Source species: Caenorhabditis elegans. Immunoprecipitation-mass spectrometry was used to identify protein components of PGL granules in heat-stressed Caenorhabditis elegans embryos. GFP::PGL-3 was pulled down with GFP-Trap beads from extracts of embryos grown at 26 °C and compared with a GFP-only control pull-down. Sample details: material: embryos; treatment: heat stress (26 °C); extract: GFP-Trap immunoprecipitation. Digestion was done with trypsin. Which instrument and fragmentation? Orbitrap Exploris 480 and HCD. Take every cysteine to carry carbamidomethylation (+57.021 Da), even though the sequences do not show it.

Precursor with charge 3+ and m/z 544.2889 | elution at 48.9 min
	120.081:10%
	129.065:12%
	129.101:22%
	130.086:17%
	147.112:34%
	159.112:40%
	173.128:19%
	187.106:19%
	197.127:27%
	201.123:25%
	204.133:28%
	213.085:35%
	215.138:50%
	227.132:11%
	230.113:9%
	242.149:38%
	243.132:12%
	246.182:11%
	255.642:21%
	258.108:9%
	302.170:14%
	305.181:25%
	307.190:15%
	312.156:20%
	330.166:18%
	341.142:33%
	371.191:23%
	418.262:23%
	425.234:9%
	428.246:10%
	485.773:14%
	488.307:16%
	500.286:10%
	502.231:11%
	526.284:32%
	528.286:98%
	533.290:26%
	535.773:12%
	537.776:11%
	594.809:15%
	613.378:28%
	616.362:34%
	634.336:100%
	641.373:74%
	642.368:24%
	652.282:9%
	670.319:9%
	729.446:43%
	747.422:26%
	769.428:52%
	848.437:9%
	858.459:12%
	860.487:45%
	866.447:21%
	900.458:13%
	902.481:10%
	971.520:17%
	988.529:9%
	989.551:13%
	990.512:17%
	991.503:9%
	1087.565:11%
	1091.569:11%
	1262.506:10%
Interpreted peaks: {"147.112": "y1 +K", "204.133": "y2 +G", "305.181": "y3 +T", "418.262": "y4 +L", "533.290": "y5 +D", "634.336": "y6 +T", "747.422": "y7 +I", "990.512": "y9 +DQ", "1087.565": "y10 +P", "594.809": "y11++ +T", "243.132": "b2 +EI", "330.166": "b3 +S", "129.101": "y1-H2O", "130.086": "y1-NH3", "187.106": "y2-NH3", "201.123": "y4-NH3++", "858.459": "y8-NH3", "535.773": "y10-NH3++", "312.156": "b3-H2O", "425.234": "b4-H2O", "526.284": "b5-H2O", "215.138": "a2", "302.170": "a3", "341.142": "int(PDQ)"}
Leading candidate: EISLTPDQITDLTGK [99%]
Modified residues: none
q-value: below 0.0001
Protein match: Laminin subunit beta-1 (lam-1, O44565)
Observed mass: 1629.845 Da
Order not shown by the fragments: E1-I2, D7-Q8